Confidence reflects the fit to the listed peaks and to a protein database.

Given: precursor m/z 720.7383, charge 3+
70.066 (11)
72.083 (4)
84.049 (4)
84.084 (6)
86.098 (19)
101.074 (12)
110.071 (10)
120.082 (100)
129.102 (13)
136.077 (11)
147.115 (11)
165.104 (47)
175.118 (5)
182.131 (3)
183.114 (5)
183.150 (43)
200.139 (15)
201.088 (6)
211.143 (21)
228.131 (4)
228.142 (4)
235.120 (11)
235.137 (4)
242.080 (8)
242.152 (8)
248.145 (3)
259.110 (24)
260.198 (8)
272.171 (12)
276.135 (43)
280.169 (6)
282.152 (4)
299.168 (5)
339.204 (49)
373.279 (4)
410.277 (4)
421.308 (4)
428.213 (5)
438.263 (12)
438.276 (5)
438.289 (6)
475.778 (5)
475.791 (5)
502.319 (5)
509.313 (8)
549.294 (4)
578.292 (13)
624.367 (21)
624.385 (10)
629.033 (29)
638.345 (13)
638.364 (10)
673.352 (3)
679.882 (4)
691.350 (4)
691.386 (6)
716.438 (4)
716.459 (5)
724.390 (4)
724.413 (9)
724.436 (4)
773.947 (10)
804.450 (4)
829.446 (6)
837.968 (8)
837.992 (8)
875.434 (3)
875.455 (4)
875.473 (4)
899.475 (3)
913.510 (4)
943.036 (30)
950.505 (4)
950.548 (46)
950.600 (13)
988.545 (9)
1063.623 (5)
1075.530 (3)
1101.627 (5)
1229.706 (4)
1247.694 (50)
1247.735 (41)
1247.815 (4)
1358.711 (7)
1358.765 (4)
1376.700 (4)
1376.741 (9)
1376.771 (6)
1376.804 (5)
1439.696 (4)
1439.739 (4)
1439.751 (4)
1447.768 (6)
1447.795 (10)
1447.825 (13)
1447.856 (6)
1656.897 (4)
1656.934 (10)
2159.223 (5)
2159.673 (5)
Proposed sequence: FQPIQVAEPSLPHTIEILK 99%
Modified residues: none; Molecular formula: C101H162N24O28; Backbone bonds with an ion: 12 of 18; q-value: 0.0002; Residues whose order the peaks leave open: F1-Q2, P3-I4, P9-L11, P12-H13, T14-I15
Fragment matches:
y1	147.12
y2	260.20
y3	373.28
y4	502.32
y6	716.46
y8	950.55
y8++	475.79
y11	1247.74
y11++	624.37
y12	1376.77
y13	1447.83
y13++	724.41
y14++	773.95
y15++	837.97
y17++	943.04
y17+++	629.03
b2	276.14
y1-H2O	129.10
y11-H2O	1229.71
y12-H2O	1358.77
y12-H2O++	679.88
y15-H2O	1656.93
y15-NH3++	829.45
b2-NH3	259.11
internal PI-CO	183.15
internal AE	201.09
internal PI	211.14
internal PH	235.12
internal IQ	242.15
internal QPI	339.20
internal QVAE	428.21
internal PHTIE	578.29
imm P	70.07
imm V	72.08
imm L/I	86.10
imm H	110.07
imm F	120.08

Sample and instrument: The sample was taken from Streptomyces globisporus. Recorded for this sample: material: mycelium; setting: rhizosphere isolate of wild medicinal plants; medium: ISP-4 broth; time: 3 days growth; extract: intracellular proteins, tryptic digest. Digestion enzyme: trypsin. Tandem mass spectra were obtained on TripleTOF 5600.